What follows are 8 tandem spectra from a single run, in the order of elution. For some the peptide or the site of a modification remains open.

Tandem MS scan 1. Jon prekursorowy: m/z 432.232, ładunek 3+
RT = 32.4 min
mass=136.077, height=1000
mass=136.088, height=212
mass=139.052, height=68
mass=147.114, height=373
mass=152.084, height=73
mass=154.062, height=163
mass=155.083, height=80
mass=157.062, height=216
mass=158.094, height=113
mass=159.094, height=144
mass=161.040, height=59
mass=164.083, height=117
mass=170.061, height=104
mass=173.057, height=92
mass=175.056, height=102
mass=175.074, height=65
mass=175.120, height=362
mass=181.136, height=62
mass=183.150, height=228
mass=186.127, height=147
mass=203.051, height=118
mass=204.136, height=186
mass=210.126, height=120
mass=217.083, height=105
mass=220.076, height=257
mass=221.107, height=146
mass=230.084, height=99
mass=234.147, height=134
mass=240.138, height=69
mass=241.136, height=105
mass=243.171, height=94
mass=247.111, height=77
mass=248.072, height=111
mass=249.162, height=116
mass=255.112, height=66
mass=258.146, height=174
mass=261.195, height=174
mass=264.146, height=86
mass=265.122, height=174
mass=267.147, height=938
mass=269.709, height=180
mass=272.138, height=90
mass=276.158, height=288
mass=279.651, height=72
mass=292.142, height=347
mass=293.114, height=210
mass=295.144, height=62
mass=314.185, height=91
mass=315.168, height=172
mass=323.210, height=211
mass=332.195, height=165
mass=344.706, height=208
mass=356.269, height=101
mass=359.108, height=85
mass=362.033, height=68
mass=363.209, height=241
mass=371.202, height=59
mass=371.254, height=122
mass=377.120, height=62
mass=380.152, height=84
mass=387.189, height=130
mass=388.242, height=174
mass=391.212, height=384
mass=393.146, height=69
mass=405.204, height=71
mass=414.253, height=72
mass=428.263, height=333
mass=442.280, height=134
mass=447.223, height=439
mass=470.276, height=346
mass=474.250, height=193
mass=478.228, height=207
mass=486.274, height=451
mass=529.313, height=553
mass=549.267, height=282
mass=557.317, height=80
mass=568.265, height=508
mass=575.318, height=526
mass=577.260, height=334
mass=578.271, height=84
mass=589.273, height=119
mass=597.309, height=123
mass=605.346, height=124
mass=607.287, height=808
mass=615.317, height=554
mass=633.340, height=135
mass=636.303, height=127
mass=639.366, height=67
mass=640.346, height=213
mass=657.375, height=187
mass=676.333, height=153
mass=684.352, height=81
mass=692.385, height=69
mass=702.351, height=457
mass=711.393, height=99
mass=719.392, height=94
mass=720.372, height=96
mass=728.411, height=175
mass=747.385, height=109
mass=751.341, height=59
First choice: [Delta:H(2)C(2)]-HGAVTDIKDQGK
Confidence: fairly high, 85%
Alternatives: n/a
Peak assignments: 147.114 (y1+), 204.136 (y2+), 332.195 (y3+), 447.223 (y4+), 575.318 (y5+), 344.706 (y6++), 164.083 (b1+), 221.107 (b2+), 292.142 (b3+), 391.212 (b4+), 607.287 (b6+), 720.372 (b7+), 186.127 (y2-H2O+), 314.185 (y3-H2O+), 315.168 (y3-NH3+), 279.651 (y5-NH3++), 474.250 (b5-H2O+), 589.273 (b6-H2O+), 295.144 (b6-H2O++), 136.088 (a1+), 264.146 (a3+), 387.189 (int AVTD)

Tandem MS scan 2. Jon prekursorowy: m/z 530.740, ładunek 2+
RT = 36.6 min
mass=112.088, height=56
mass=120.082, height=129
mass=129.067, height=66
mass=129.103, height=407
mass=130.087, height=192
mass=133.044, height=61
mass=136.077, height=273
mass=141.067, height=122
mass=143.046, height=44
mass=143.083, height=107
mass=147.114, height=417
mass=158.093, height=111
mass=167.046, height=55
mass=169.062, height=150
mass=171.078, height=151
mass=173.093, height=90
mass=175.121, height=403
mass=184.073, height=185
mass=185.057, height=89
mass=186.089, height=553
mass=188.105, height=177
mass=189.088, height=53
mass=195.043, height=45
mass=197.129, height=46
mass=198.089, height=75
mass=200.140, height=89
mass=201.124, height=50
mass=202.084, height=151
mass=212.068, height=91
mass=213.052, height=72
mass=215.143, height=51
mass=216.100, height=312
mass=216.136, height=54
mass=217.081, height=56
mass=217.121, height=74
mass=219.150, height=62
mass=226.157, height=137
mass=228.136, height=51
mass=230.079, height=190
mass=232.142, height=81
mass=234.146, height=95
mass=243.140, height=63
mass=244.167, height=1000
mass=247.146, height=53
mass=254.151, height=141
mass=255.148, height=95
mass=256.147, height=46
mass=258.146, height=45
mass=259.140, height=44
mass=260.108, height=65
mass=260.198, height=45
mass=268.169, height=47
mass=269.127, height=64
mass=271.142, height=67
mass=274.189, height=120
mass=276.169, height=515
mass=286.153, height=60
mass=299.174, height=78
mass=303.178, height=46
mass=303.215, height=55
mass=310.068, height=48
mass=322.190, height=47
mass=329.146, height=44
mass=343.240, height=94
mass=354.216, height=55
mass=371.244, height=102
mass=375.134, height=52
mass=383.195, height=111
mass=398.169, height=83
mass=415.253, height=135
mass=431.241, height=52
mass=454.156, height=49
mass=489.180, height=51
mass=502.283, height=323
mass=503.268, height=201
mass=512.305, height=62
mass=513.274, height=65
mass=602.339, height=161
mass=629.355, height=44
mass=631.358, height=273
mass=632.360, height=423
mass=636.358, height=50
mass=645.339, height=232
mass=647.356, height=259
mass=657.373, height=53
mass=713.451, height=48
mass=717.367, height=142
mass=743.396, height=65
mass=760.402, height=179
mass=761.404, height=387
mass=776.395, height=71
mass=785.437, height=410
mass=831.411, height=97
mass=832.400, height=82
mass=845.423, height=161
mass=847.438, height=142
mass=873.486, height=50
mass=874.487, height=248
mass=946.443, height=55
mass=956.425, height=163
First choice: NN[Deamidated]NDVC[Carbamidomethyl]VPK
Confidence: medium, 65%
Alternatives: N[Deamidated]NNDVC[Carbamidomethyl]VPK - very low, 25%
Too few site-determining ions to place the modification firmly.
Peak assignments, taking the likeliest candidate: 147.114 (y1+), 244.167 (y2+), 343.240 (y3+), 503.268 (y4+), 602.339 (y5+), 717.367 (y6+), 831.411 (y7+), 946.443 (y8+), 230.079 (b2+), 129.103 (y1-H2O+), 130.087 (y1-NH3+), 226.157 (y2-H2O+), 212.068 (b2-H2O+), 213.052 (b2-NH3+), 202.084 (a2+), 329.146 (int NDV), 375.134 (int DVC[Carbamidomethyl]), 489.180 (int NDVC[Carbamidomethyl]), 133.044 (Imm-C(cam))

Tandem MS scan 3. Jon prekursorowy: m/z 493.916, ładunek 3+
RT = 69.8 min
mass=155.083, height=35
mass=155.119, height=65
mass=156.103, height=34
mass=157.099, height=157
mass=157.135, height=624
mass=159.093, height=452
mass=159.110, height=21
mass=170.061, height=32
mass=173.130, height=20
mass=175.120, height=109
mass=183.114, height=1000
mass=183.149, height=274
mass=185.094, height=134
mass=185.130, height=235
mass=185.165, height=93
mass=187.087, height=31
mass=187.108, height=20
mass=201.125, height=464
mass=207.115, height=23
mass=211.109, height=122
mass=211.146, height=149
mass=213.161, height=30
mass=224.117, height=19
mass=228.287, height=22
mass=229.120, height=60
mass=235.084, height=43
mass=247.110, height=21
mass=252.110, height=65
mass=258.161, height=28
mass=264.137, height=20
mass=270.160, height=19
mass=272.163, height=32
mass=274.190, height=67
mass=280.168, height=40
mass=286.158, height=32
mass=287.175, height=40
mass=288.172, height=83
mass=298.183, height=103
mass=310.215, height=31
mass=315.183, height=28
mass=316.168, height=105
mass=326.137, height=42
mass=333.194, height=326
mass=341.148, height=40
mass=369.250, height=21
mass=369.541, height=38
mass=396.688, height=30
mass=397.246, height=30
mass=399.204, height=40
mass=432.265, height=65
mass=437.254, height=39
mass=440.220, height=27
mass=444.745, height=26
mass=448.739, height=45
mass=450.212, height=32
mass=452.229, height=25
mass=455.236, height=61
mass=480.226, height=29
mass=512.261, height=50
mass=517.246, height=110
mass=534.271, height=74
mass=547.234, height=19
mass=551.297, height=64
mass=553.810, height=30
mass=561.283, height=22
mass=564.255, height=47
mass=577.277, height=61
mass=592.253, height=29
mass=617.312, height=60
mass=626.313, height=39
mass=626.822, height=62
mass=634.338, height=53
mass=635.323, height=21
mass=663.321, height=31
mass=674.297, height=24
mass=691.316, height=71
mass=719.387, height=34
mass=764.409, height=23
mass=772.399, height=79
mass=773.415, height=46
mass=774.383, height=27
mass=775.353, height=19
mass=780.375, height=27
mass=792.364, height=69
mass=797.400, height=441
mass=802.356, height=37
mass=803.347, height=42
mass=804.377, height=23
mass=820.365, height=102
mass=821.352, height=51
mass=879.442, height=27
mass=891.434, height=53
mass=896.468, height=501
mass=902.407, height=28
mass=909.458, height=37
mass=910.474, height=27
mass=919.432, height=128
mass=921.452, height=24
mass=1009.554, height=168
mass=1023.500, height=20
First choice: EVDINHGD[Dehydrated]SVVWK
Confidence: low, 55%
Alternatives: EVDINHGDS[Dehydrated]VVWK - very low, 30%
Too few site-determining ions to place the modification firmly.
Peak assignments, taking the likeliest candidate: 333.194 (y2+), 432.265 (y3+), 772.399 (y7+), 909.458 (y8+), 455.236 (y8++), 1023.500 (y9+), 512.261 (y9++), 626.313 (y11++), 229.120 (b2+), 315.183 (y2-H2O+), 316.168 (y2-NH3+), 617.312 (y11-H2O++), 211.109 (b2-H2O+), 326.137 (b3-H2O+), 691.316 (b6-NH3+), 201.125 (a2+), 341.148 (int GD[Dehydrated]SV), 480.226 (int DINH), 159.093 (Imm-W)

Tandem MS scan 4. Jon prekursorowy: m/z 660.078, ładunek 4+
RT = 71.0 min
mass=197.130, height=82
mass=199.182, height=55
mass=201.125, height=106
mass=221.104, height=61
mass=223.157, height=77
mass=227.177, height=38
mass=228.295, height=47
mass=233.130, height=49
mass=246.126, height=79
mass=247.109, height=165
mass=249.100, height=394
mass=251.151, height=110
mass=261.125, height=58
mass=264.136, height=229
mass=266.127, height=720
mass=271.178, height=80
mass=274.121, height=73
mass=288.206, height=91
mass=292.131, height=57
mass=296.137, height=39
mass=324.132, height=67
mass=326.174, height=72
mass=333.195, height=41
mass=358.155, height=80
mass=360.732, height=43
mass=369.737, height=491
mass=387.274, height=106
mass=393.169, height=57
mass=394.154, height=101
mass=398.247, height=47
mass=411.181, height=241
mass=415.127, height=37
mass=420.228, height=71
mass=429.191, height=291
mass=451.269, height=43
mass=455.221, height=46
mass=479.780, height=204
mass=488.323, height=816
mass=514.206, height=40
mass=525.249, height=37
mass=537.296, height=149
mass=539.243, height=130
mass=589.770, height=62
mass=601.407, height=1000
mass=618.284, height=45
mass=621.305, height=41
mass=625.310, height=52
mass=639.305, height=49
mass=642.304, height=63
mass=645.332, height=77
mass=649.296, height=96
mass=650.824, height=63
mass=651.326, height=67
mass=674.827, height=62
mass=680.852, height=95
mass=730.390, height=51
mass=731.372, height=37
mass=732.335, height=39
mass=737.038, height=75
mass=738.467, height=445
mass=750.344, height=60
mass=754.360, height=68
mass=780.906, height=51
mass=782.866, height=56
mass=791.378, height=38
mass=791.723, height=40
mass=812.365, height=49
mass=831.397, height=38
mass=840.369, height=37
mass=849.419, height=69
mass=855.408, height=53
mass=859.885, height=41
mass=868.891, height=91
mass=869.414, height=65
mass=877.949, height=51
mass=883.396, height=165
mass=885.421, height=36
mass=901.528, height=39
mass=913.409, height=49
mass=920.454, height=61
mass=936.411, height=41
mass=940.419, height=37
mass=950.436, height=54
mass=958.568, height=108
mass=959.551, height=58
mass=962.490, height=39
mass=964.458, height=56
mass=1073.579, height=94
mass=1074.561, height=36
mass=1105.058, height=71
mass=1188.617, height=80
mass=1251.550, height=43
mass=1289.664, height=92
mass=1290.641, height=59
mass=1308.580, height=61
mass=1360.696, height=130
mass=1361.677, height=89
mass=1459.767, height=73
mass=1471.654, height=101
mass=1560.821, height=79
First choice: HQYPVEEH[Carbamidomethyl]TVATDDGYHLTVLR
Confidence: medium, 75%
Alternatives: n/a
Peak assignments: 288.206 (y2+), 387.274 (y3+), 488.323 (y4+), 601.407 (y5+), 738.467 (y6+), 369.737 (y6++), 901.528 (y7+), 451.269 (y7++), 958.568 (y8+), 479.780 (y8++), 1073.579 (y9+), 537.296 (y9++), 1188.617 (y10+), 1289.664 (y11+), 645.332 (y11++), 1360.696 (y12+), 680.852 (y12++), 1459.767 (y13+), 730.390 (y13++), 1560.821 (y14+), 780.906 (y14++), 877.949 (y15++), 1105.058 (y19++), 737.038 (y19+++), 266.127 (b2+), 429.191 (b3+), 625.310 (b5+), 754.360 (b6+), 883.396 (b7+), 539.243 (b8++), 589.770 (b9++), 639.305 (b10++), 674.827 (b11++), 782.866 (b13++), 840.369 (b14++), 868.891 (b15++), 271.178 (y2-NH3+), 360.732 (y6-H2O++), 249.100 (b2-NH3+), 411.181 (b3-H2O+), 859.885 (b15-H2O++), 855.408 (a7+), 197.130 (int PV), 201.125 (int TV), 223.157 (int HL-CO), 233.130 (int YP-CO), 251.151 (int HL), 261.125 (int YP), 264.136 (int QY-CO), 292.131 (int QY), 296.137 (int H[Carbamidomethyl]T), 324.132 (int EH[Carbamidomethyl]), 326.174 (int PVE), 358.155 (int GYH), 649.296 (int PVEEH[Carbamidomethyl]), 750.344 (int PVEEH[Carbamidomethyl]T)

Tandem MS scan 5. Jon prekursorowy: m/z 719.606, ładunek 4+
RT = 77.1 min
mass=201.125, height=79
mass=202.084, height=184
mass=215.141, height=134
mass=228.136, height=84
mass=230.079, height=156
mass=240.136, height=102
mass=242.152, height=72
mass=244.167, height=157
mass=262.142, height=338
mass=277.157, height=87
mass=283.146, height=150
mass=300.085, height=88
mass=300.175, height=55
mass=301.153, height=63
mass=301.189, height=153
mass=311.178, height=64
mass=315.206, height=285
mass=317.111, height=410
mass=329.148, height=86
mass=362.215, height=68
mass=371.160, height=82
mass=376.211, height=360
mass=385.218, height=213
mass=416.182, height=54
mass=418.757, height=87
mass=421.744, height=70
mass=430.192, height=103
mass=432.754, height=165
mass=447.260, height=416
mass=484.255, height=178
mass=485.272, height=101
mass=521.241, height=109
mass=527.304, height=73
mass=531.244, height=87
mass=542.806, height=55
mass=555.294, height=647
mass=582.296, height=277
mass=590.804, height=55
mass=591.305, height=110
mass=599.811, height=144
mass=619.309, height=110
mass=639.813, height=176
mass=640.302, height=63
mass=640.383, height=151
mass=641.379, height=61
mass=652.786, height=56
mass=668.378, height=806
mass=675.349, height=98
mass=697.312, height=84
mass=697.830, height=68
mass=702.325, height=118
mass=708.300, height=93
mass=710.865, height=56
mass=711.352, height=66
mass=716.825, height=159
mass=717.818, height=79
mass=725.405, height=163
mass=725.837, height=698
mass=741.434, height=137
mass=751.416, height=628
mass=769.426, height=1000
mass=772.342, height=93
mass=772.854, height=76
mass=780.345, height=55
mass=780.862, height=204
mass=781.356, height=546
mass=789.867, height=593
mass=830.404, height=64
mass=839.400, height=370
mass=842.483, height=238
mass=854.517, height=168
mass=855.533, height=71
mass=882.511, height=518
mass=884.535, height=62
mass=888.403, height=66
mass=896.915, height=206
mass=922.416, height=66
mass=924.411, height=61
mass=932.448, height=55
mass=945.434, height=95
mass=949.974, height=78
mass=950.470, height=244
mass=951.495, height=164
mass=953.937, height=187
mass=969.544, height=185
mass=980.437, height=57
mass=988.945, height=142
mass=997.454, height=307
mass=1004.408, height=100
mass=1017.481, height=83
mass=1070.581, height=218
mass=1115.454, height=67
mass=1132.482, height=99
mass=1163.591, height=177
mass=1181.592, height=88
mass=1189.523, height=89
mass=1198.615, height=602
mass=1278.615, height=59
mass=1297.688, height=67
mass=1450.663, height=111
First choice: [Acetyl]-RDGLALTLSNDVQGDDGRPAYGDGKDK
Confidence: low, 40%
Alternatives: n/a
Peak assignments: 262.142 (y2+), 447.260 (y4+), 619.309 (y6+), 950.470 (y9+), 1163.591 (y11+), 582.296 (y11++), 1278.615 (y12+), 639.813 (y12++), 1450.663 (y14+), 725.837 (y14++), 789.867 (y15++), 839.400 (y16++), 896.915 (y17++), 953.937 (y18++), 997.454 (y19++), 484.255 (b4+), 555.294 (b5+), 668.378 (b6+), 769.426 (b7+), 385.218 (b7++), 882.511 (b8+), 969.544 (b9+), 485.272 (b9++), 1198.615 (b11+), 599.811 (b11++), 1297.688 (b12+), 301.153 (y6-H2O++), 932.448 (y9-H2O+), 716.825 (y14-H2O++), 780.862 (y15-H2O++), 781.356 (y15-NH3++), 888.403 (y17-NH3++), 988.945 (y19-NH3++), 751.416 (b7-H2O+), 376.211 (b7-H2O++), 432.754 (b8-H2O++), 1181.592 (b11-NH3+), 590.804 (b11-H2O++), 640.383 (a6+), 741.434 (a7+), 854.517 (a8+), 201.125 (int LS), 202.084 (int SN), 215.141 (int LT), 228.136 (int VQ), 230.079 (int ND), 242.152 (int GLA), 317.111 (int SND), 329.148 (int NDV), 416.182 (int SNDV)

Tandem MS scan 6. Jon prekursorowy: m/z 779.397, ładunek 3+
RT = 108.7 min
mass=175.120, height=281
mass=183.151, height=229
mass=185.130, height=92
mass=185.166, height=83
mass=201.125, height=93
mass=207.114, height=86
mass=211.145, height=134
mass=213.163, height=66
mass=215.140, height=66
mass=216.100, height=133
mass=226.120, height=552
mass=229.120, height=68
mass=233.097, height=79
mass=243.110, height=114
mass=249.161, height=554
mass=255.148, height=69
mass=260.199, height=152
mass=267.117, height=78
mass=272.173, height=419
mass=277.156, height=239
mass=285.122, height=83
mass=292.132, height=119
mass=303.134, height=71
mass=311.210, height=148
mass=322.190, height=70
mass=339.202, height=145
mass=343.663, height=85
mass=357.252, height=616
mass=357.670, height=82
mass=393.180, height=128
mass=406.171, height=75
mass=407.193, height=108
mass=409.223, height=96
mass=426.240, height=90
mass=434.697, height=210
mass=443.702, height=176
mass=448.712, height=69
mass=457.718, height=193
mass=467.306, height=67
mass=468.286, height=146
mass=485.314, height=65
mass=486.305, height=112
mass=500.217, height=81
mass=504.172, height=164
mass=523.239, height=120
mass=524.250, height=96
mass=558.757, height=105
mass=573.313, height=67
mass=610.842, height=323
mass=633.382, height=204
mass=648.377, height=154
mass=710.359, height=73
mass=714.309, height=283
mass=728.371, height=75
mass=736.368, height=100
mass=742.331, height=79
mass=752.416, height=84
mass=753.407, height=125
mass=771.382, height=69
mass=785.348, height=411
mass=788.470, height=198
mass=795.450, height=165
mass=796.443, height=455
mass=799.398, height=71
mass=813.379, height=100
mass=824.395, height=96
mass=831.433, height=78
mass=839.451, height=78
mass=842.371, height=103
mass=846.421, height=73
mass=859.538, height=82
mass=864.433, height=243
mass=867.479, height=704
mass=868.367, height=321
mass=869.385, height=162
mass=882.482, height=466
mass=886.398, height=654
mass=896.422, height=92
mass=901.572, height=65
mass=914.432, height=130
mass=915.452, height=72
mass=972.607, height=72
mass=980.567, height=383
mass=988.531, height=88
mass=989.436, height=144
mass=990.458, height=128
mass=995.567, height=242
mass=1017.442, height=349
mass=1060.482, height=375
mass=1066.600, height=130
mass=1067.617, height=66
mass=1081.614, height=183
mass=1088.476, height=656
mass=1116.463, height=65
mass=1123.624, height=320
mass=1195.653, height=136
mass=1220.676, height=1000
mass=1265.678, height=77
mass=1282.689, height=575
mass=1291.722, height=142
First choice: MRD[Dehydrated]M[Oxidation]PIATMAPGALSFYQPLK
Confidence: low, 50%
Alternatives: M[Oxidation]RD[Dehydrated]MPIATMAPGALSFYQPLK - very low, 35%
Too few site-determining ions to place the modification firmly.
Peak assignments, taking the likeliest candidate: 260.199 (y2+), 357.252 (y3+), 485.314 (y4+), 648.377 (y5+), 795.450 (y6+), 882.482 (y7+), 995.567 (y8+), 1066.600 (y9+), 1123.624 (y10+), 1220.676 (y11+), 610.842 (y11++), 1291.722 (y12+), 813.379 (b7+), 407.193 (b7++), 914.432 (b8+), 457.718 (b8++), 523.239 (b9++), 558.757 (b10++), 771.382 (b15++), 990.458 (b18++), 468.286 (y4-NH3+), 753.407 (y14-H2O++), 896.422 (b8-H2O+), 448.712 (b8-H2O++), 226.120 (int APG), 339.202 (int QPL), 426.240 (int PGALS)

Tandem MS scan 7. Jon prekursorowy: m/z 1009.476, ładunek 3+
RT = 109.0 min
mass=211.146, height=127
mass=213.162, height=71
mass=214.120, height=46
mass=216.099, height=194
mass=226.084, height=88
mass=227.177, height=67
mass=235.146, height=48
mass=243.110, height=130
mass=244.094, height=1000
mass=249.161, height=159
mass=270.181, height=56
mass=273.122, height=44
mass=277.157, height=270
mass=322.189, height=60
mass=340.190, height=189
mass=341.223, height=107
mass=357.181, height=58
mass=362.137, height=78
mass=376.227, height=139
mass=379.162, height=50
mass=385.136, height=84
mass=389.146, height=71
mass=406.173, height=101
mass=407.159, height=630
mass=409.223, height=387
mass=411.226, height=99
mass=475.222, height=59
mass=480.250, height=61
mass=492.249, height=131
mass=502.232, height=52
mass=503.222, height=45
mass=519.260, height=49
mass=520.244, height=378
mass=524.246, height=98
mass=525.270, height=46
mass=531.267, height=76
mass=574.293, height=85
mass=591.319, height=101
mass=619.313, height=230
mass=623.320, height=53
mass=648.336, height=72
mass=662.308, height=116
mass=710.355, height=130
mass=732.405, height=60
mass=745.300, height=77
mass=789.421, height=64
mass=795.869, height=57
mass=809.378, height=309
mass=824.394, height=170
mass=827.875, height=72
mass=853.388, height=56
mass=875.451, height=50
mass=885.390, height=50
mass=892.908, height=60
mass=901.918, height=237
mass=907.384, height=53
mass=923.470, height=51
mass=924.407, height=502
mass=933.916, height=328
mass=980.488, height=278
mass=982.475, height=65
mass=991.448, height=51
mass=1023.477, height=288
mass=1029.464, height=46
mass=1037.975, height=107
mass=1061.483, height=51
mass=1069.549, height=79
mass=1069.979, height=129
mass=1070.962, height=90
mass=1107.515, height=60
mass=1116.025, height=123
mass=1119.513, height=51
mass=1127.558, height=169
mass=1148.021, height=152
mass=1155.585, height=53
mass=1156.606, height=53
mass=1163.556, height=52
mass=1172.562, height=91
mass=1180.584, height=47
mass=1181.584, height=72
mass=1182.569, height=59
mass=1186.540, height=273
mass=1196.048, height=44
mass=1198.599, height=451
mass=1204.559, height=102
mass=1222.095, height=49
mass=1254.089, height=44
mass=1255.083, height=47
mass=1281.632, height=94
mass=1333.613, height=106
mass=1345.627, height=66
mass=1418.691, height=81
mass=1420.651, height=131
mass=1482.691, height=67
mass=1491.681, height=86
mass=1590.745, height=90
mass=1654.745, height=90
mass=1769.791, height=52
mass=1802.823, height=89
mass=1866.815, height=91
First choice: NQYLTLGVNTN[Deamidated]GHGGHM[Oxidation]AYGVNSVDSFR picked at isotope +1
Confidence: low, 55%
Alternatives: N[Deamidated]QYLTLGVNTNGHGGHM[Oxidation]AYGVNSVDSFR picked at isotope +1 - very low, 15%; NQYLTLGVN[Deamidated]TNGHGGHM[Oxidation]AYGVNSVDSFR picked at isotope +1 - very low, 10%
Peak assignments, taking the likeliest candidate: 322.189 (y2+), 409.223 (y3+), 524.246 (y4+), 623.320 (y5+), 710.355 (y6+), 824.394 (y7+), 923.470 (y8+), 980.488 (y9+), 1254.089 (y24++), 243.110 (b2+), 406.173 (b3+), 519.260 (b4+), 1023.477 (b19++), 226.084 (b2-NH3+), 389.146 (b3-NH3+), 502.232 (b4-NH3+)

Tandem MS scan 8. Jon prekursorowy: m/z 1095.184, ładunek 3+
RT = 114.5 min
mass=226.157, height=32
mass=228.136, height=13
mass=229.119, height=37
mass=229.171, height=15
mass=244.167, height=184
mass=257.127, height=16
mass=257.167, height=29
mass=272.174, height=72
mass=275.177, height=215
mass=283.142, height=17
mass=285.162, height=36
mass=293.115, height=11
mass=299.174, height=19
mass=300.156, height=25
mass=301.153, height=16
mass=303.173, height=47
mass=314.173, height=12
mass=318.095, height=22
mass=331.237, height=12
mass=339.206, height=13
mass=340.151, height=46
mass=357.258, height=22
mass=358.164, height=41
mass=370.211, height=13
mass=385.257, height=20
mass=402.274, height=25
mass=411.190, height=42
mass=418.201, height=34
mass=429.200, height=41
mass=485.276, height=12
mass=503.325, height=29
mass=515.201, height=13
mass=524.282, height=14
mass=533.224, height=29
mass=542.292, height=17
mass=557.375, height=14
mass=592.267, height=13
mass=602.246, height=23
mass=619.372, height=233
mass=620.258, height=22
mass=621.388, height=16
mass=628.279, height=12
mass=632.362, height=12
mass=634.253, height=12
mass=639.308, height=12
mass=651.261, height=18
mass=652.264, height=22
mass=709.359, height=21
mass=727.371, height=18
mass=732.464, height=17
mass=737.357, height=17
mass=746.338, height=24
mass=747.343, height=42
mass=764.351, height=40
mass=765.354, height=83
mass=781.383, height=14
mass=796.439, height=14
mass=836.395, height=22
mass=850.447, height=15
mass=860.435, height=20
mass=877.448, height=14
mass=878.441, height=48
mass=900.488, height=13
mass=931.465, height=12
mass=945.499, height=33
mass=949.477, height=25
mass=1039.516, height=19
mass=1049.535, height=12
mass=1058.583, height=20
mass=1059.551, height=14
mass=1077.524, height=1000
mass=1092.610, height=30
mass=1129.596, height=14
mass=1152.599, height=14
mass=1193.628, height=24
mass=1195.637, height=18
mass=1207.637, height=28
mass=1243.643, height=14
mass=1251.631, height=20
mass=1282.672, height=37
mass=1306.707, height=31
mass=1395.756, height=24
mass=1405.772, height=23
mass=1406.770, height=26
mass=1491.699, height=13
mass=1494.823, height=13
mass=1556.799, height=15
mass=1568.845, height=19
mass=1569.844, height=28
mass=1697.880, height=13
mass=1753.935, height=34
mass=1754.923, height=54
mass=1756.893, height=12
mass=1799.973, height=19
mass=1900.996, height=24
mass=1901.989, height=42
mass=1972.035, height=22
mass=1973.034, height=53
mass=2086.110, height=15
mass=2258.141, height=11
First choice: [Acetyl]-FIDDSYDEDNDIGTFVISHIGSEDSLLPK
Confidence: low, 40%
Alternatives: n/a
Peak assignments: 244.167 (y2+), 357.258 (y3+), 557.375 (y5+), 945.499 (y9+), 1058.583 (y10+), 1195.637 (y11+), 1282.672 (y12+), 1395.756 (y13+), 1494.823 (y14+), 1799.973 (y17+), 900.488 (y17++), 303.173 (b2+), 418.201 (b3+), 533.224 (b4+), 620.258 (b5+), 226.157 (y2-H2O+), 285.162 (b2-H2O+), 602.246 (b5-H2O+), 275.177 (a2+), 592.267 (a5+), 318.095 (int DDS)

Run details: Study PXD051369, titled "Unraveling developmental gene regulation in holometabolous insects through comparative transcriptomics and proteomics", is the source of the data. Biological source: Bombyx mori. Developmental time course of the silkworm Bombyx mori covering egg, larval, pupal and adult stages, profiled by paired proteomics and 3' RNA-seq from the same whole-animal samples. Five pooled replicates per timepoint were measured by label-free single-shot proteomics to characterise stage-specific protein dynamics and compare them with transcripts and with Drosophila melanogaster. Sample details: material: whole animal; time: egg, freshly laid (white); stage: egg. Digest: trypsin. MS/MS on Orbitrap Exploris 480, fragmentation by HCD.